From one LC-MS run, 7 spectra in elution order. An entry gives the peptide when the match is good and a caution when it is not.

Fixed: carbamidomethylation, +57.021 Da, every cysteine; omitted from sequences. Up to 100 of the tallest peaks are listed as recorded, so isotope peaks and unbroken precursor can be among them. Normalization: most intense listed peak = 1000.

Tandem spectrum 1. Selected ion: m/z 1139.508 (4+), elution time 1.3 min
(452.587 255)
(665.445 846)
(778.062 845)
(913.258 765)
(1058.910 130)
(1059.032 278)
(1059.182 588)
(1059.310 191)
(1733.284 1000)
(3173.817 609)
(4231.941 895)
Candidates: no reliable match
Measured neutral mass: 4554.003 Da

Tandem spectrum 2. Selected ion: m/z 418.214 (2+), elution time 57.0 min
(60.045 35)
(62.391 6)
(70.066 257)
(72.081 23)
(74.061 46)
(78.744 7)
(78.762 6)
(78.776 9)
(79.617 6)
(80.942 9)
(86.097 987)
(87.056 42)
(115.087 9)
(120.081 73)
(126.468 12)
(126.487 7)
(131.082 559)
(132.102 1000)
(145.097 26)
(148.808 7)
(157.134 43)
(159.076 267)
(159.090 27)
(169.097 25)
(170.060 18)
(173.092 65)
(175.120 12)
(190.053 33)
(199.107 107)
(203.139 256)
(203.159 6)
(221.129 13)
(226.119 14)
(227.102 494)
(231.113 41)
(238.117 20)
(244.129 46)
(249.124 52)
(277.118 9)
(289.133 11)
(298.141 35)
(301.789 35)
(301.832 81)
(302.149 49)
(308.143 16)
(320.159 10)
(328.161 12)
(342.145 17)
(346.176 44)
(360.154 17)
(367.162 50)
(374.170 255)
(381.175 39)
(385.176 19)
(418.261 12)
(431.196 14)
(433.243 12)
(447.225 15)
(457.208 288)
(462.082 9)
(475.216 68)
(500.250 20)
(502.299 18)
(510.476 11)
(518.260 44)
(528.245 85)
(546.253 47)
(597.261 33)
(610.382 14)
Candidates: no reliable match
Measured neutral mass: 834.413 Da

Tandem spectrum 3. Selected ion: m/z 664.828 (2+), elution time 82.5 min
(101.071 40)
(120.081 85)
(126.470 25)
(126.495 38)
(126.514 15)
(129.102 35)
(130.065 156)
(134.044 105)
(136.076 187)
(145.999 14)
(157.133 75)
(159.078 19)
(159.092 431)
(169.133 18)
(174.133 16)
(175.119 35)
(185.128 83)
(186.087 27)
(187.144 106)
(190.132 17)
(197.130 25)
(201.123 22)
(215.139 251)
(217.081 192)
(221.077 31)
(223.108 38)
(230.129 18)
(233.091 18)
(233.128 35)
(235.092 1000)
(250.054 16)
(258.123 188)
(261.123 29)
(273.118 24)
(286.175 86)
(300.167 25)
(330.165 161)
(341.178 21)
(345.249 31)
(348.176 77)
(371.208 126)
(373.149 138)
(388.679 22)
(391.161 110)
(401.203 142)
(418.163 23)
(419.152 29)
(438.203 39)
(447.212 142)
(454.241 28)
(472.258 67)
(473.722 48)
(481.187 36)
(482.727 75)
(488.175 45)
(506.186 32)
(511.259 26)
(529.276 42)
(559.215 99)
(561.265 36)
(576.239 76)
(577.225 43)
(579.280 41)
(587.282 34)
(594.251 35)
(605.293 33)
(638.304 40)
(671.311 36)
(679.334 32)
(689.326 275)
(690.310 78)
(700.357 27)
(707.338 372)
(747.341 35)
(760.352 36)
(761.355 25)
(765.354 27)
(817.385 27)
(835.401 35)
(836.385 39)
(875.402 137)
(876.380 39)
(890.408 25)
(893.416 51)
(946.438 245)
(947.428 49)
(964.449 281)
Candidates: no peptide assigned
Measured neutral mass: 1327.641 Da

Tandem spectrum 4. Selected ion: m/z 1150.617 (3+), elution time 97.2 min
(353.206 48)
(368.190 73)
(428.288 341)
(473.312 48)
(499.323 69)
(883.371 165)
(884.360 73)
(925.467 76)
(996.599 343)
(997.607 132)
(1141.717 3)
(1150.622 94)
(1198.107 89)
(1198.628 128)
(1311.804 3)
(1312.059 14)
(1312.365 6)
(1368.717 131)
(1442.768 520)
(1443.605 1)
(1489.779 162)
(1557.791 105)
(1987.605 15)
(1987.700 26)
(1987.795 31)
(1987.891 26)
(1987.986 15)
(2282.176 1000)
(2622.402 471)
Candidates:
* VGGATSGGGALGGLLPTAAQQKDPFSDPEALLNVIK	tentative
Measured neutral mass: 3448.829 Da
Ion assignments:
- y4, 473.31
- y9, 996.60
- y13, 1442.77
- y14, 1557.79
- y21, 2282.18
- y25, 2622.40
- b5-H2O, 368.19
- y9 isotope, 997.61

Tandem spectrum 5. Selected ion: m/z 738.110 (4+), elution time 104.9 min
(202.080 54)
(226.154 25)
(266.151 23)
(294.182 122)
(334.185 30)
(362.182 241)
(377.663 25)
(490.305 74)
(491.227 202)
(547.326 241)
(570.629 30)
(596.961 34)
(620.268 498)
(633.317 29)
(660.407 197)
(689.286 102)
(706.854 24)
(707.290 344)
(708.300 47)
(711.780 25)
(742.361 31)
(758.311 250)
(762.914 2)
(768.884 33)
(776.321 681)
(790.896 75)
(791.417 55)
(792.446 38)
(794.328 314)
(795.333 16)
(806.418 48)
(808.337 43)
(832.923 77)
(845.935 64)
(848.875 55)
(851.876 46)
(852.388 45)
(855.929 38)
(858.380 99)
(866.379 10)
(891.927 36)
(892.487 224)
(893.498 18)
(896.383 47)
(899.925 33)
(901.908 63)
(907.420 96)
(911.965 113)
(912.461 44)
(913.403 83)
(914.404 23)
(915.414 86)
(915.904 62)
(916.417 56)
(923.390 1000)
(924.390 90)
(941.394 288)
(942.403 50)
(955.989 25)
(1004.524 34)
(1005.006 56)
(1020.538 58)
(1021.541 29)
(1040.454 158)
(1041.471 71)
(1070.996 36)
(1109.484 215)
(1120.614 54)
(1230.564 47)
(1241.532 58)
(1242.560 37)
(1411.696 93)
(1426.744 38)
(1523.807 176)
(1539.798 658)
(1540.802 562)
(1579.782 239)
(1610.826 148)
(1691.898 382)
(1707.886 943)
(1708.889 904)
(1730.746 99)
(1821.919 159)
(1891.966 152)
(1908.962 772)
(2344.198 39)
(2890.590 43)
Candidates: no reliable match
Measured neutral mass: 2948.411 Da

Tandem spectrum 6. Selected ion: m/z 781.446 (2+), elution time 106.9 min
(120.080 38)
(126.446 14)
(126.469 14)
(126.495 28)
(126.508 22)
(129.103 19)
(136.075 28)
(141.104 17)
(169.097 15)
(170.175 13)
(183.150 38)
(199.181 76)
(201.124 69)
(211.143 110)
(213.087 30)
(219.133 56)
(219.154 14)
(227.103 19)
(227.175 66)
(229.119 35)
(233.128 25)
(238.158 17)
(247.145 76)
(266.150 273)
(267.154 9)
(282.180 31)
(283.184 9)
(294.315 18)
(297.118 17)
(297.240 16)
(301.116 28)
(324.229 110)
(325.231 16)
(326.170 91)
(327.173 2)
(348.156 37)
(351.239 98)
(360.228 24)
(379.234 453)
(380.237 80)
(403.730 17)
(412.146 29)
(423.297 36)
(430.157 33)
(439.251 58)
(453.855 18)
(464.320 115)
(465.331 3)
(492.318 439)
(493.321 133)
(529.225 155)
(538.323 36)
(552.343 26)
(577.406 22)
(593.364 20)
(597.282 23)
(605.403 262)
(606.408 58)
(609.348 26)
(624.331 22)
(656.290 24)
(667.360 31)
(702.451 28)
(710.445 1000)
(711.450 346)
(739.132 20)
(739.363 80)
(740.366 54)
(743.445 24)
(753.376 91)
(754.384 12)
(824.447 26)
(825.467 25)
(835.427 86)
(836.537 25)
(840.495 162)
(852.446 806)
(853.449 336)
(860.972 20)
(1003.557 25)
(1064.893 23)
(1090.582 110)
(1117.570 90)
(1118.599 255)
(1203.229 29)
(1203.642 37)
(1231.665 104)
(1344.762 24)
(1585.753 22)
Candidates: no confident match
Measured neutral mass: 1560.877 Da

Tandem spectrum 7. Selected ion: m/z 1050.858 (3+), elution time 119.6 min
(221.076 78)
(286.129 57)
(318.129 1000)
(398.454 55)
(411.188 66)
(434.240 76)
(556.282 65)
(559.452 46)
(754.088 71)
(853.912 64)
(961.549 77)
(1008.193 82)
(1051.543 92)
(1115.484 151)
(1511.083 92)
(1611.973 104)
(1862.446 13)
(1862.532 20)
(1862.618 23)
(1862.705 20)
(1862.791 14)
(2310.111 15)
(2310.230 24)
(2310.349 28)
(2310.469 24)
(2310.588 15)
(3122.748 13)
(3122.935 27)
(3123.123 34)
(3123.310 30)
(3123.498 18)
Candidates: none found
Measured neutral mass: 3149.552 Da

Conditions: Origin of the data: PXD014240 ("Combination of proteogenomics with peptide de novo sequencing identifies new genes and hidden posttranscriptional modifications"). Sample origin: Sordaria macrospora. Cleavage enzyme: trypsin.